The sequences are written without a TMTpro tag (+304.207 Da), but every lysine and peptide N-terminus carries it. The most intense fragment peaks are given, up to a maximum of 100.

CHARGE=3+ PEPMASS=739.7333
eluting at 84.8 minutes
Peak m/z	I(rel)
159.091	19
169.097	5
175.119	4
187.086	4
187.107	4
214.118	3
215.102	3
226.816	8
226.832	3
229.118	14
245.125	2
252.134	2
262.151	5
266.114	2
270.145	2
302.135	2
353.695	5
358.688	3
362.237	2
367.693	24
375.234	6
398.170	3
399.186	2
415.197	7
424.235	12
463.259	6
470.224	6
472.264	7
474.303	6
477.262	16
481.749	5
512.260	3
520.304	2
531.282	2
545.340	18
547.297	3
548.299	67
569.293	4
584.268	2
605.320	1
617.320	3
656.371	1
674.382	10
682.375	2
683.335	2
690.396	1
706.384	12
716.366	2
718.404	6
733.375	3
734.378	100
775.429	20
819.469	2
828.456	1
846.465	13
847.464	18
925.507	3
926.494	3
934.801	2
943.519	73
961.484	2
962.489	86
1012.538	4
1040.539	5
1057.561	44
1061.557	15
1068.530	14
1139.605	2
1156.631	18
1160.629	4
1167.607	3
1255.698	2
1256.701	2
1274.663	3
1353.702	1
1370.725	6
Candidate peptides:
- GDAWIDVVNPATEAVISR (prob. 99%)
Monoisotopic mass: 2216.1762 Da
Error: +0.8 ppm
Share of listed intensity explained: 84%
Bonds covered: 17 of 17
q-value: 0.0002
Observed mass: 2216.178 Da
Assignments: {"159.091": "immonium W", "169.097": "PA internal", "175.119": "y1", "187.107": "DV-CO internal", "214.118": "VN internal", "215.102": "DV internal", "229.118": "ID internal", "245.125": "y2-NH3", "252.134": "PAT-H2O internal", "262.151": "y2", "270.145": "PAT internal", "302.135": "ATE internal", "362.237": "b1", "375.234": "y3", "399.186": "PATE internal", "415.197": "WID internal", "463.259": "y9-H2O^2", "470.224": "PATEA internal", "472.264": "y9^2", "474.303": "y4", "477.262": "b2", "520.304": "a3", "545.340": "y5", "548.299": "b3", "569.293": "PATEAV internal", "656.371": "y6-H2O", "674.382": "y6", "706.384": "a4", "716.366": "b4-H2O", "734.378": "b4", "775.429": "y7", "819.469": "a5", "828.456": "y8-H2O", "846.465": "y8", "847.464": "b5", "925.507": "y9-H2O", "926.494": "y9-NH3", "943.519": "y9", "962.489": "b6", "1040.539": "y10-NH3", "1057.561": "y10", "1061.557": "b7", "1139.605": "y11-NH3", "1156.631": "y11", "1160.629": "b8", "1255.698": "y12", "1256.701": "y12 M+1", "1274.663": "b9", "1353.702": "b10-H2O", "1370.725": "y13"}

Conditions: The sample was digested using trypsin. Source instrument: Orbitrap Fusion Lumos.